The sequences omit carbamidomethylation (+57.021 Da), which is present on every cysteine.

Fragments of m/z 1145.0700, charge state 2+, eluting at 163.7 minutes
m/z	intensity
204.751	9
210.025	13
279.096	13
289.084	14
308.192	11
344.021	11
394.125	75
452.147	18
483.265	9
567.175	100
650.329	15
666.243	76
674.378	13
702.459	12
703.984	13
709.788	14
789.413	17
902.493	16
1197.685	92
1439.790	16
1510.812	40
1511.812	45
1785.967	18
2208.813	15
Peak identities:
mz,ion
279.10,internal-DY
289.08,b2+
394.13,internal-DYD
452.15,b3+
567.18,b4+
666.24,b5+
674.38,y7+
789.41,y8+
902.49,y9+
1197.69,y12+
1439.79,y14+
1510.81,y15+
1511.81,y15+ isotope
Interpretation: [Acetyl]-MDYDVIANQPVVIDNGSGVIK 0.99
Intensity explained: 79%
Species: Caenorhabditis elegans

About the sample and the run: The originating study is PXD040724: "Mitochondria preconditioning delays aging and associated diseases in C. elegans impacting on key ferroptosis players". Sample organism: Caenorhabditis elegans. The study asks whether mild iron depletion, through frataxin silencing or the iron chelator bipyridine, protects C. elegans against hypoxia-, age- and proteotoxicity-induced neuromuscular decline, possibly by counteracting ferroptosis. Proteomics of worm lysates was used to examine the mechanism. Sample details: material: whole worms; extract: tryptic digest of worm lysate. The protein sample was treated with trypsin for digestion. These spectra were measured on Q Exactive.